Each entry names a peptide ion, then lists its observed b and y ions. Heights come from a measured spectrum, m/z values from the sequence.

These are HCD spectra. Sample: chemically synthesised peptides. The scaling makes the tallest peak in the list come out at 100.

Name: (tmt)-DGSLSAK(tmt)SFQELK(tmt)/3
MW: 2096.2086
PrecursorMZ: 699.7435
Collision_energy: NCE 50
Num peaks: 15
345.197 100 b1
376.276 62 y1
402.219 30 b2
489.251 63 b3
489.360 23 y2
559.335 6 b7++
602.335 27 b4
602.851 3 b8++
618.402 7 y3
676.385 2 b9++
689.367 34 b5
746.461 3 y4
760.404 10 b6
893.529 2 y5
980.561 4 y6

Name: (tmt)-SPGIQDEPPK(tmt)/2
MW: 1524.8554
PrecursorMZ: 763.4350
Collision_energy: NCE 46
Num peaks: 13
317.202 83 b1
376.276 100 y1
414.255 11 b2
471.276 43 b3
473.328 92 y2
570.381 73 y3
584.361 18 b4
699.424 6 y4
712.419 7 b5
814.451 3 y5
827.446 28 b6
942.509 1 y6
956.489 5 b7

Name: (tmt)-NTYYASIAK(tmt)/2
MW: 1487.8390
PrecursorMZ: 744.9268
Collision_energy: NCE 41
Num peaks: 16
344.213 93 b1
376.276 96 y1
445.261 99 b2
447.313 92 y2
560.397 30 y3
608.324 100 b3
647.429 65 y4
718.466 60 y5
771.387 77 b4
842.425 68 b5
881.529 41 y6
929.457 66 b6
1042.541 18 b7
1044.593 20 y7
1113.578 12 b8
1145.640 11 y8

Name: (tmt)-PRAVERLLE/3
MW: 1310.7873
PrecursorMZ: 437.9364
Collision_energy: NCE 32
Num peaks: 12
148.060 86 y1
242.166 61 b2++
261.145 25 y2
277.684 7 b3++
327.223 18 b1
391.740 32 b5++
469.790 25 b6++
530.330 39 y4
659.372 100 y5
758.441 64 y6
782.472 7 b5
829.478 79 y7

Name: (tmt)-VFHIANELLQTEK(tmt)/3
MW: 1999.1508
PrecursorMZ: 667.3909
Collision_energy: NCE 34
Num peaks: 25
307.187 16 b3++
329.239 2 b1
363.729 8 b4++
376.276 19 y1
399.247 13 b5++
456.269 21 b6++
476.307 7 b2
505.318 17 y2
520.790 100 b7++
577.332 43 b8++
606.366 39 y3
613.366 24 b3
633.874 8 b9++
697.903 2 b10++
726.450 11 b4
734.425 36 y4
797.487 9 b5
847.509 25 y5
911.530 3 b6
960.593 5 y6
1040.573 5 b7
1089.635 2 y7
1153.657 4 b8
1203.678 2 y8
1266.741 2 b9

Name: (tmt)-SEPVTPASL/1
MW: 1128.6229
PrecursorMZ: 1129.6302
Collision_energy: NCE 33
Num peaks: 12
219.134 3 y2
317.202 20 b1
387.224 28 y4
446.245 100 b2
488.271 12 y5
543.298 22 b3
642.366 71 b4
684.393 14 y7
743.414 84 b5
840.466 3 b6
911.504 13 b7
998.536 9 b8

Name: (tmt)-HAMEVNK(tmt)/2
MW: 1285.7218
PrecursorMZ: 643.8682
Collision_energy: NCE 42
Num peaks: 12
367.229 97 b1
376.276 100 y1
438.266 62 b2
490.319 58 y2
569.307 40 b3
589.387 36 y3
698.349 49 b4
718.430 20 y4
797.418 15 b5
849.470 28 y5
911.461 9 b6
920.507 44 y6

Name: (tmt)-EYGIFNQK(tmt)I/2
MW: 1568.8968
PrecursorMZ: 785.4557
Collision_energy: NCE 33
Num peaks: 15
359.213 98 b1
489.360 43 y2
522.276 43 b2
579.298 36 b3
617.418 22 y3
692.382 60 b4
719.908 100 b8++
731.461 44 y4
839.450 32 b5
878.530 59 y5
953.493 22 b6
991.614 11 y6
1048.635 40 y7
1081.552 20 b7
1211.699 47 y8